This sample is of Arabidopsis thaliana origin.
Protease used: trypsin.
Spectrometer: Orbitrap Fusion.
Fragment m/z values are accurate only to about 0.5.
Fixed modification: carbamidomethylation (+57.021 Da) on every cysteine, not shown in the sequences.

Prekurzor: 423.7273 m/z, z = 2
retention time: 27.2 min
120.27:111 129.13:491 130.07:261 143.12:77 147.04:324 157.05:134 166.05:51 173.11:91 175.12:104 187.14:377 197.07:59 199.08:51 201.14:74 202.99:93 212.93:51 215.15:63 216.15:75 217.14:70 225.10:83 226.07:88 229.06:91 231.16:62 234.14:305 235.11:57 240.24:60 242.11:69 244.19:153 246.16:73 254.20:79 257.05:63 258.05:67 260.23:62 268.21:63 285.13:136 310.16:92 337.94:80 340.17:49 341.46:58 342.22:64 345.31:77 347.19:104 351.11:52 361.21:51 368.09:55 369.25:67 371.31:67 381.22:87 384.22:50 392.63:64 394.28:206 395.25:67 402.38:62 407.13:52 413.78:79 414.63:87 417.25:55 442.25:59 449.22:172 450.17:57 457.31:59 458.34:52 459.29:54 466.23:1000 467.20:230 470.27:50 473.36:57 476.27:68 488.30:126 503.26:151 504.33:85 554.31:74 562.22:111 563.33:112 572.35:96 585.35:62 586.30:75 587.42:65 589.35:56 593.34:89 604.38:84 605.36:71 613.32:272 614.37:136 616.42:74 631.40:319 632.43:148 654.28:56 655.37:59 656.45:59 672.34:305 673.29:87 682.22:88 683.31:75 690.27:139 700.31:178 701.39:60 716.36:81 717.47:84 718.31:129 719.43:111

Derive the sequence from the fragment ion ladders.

The precursor has m/z 423.7273 and charge 2+, which gives a neutral mass of 845.440 Da.

y fragments, read from the C-terminus, starting with one water and one proton (19.018):
y1 147.04: +128.02 = K/Q
y2 234.14: +87.10 = S
y3 381.22: +147.08 = F
y5 593.34: +212.12 = a gap, perhaps D + P, or L/I + V
y6 690.27: +96.93 = P
Step from the last y ion to MH+: 156.18 = R

Stepping through the b ions from the N-terminus, beginning from a proton (1.007):
b2 254.20: +253.19 = a gap, perhaps P + R
b3 351.11: +96.91 = P
b4 466.23: +115.12 = D
b5 613.32: +147.09 = F
b6 700.31: +86.99 = S
End of the b ladder to MH+ - H2O: 128.13 = K/Q

The matching sequence is RPPDFSK, which has a calculated mass of 845.440 Da. The steps do not tell K from Q, so the letters chosen there are not shown by the ladders.

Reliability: confident, 98%
Matched peaks: 129.13 a1+, 147.04 y1+, 216.15 y2-H2O+, 226.07 a2+, 234.14 y2+, 254.20 b2+, 351.11 b3+, 381.22 y3+, 414.63 parent-H2O++, 449.22 b4-NH3+, 450.17 b4-NH3+ M+1, 466.23 b4+, 467.20 b4+ M+1, 593.34 y5+, 613.32 b5+, 614.37 b5+ M+1, 672.34 a6+ or y6-H2O+, 682.22 b6-H2O+, 690.27 y6+, 700.31 b6+, 701.39 b6+ M+1